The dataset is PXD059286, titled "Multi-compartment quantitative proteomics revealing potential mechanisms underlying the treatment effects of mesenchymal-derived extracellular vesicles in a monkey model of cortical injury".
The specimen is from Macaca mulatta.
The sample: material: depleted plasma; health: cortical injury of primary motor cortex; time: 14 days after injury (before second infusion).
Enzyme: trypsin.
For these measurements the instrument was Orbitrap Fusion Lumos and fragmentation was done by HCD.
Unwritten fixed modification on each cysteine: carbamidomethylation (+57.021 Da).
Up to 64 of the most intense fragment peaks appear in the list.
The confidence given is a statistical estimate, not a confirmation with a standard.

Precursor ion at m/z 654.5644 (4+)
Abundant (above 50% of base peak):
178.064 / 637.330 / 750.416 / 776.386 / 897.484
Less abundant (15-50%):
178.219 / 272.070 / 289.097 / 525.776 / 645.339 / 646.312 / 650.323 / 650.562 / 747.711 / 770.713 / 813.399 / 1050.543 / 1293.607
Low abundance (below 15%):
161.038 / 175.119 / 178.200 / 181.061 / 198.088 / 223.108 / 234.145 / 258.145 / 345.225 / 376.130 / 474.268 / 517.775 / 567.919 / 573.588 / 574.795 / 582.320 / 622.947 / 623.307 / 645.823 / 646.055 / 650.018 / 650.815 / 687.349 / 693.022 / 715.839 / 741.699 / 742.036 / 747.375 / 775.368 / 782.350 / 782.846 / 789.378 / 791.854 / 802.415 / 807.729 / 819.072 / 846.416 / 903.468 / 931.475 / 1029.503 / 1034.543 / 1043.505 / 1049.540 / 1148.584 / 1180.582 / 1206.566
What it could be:
  CQSYESNRESLLNHFLYEVAR (very strong, 99%)
Precursor error: +1.9 ppm
Backbone bonds with an ion: 12 of 20
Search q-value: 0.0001
Observed mass: 2614.228 Da
Assignments:
- y1, 175.119
- b2-NH3, 272.070
- b2, 289.097
- y3, 345.225
- b3, 376.130
- y4, 474.268
- y8(2+), 517.775
- b14(3+), 573.588
- y9(2+), 574.795
- y5, 637.330
- y17(3+), 693.022
- y18(3+), 747.375
- y18(3+)+i, 747.711
- y6, 750.416
- y19(3+), 776.386
- b13-H2O(2+), 782.350
- b13-NH3(2+), 782.846
- y20(3+), 819.072
- y7, 897.484
- y8, 1034.543
- y9, 1148.584